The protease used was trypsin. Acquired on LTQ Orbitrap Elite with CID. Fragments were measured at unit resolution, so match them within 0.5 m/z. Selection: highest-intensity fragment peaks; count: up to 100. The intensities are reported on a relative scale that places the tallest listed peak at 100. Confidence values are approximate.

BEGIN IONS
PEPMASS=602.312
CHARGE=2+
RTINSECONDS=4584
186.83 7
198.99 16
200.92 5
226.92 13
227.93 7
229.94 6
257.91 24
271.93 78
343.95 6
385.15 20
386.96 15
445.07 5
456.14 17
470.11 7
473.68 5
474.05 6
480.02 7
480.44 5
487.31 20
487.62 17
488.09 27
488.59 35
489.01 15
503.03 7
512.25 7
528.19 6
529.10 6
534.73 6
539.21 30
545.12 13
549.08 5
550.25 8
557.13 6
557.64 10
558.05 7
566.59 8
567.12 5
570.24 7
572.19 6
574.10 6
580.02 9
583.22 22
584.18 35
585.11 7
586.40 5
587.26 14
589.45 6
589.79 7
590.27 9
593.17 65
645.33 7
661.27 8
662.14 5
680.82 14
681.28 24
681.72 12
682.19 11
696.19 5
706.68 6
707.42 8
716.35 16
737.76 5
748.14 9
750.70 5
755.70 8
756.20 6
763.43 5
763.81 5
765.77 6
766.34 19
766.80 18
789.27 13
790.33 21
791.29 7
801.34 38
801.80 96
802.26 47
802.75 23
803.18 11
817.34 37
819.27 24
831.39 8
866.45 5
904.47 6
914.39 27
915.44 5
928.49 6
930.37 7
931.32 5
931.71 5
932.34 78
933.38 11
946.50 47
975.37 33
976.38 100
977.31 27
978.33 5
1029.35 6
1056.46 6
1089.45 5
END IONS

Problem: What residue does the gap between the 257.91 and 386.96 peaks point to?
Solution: The match is glutamate (E): gap 129.05, residue mass 129.04.

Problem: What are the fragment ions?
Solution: 271.93 -> y2; 385.15 -> y3; 456.14 -> y4; 716.35 -> y6; 817.34 -> y7; 946.50 -> y8; 473.68 -> y8^2; 257.91 -> b2; 386.96 -> b3; 488.09 -> b4; 748.14 -> b6; 819.27 -> b7; 932.34 -> b8; 1029.35 -> b9; 470.11 -> b4-18; 583.22 -> b5-18; 801.34 -> b7-18; 914.39 -> b8-18; 229.94 -> a2; 593.17 -> precursor-18^2; 915.44 -> b8-18 isotope; 933.38 -> b8 isotope

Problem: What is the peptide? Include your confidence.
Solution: {"AWETIM[Oxidation]ALPR": "99%"}

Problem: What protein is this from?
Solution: Sulfurtransferase (A4A59_33720, A0A154I8L8, Rhizobium leguminosarum), residues 250 to 259; the same sequence is also encoded elsewhere (other genes: 21).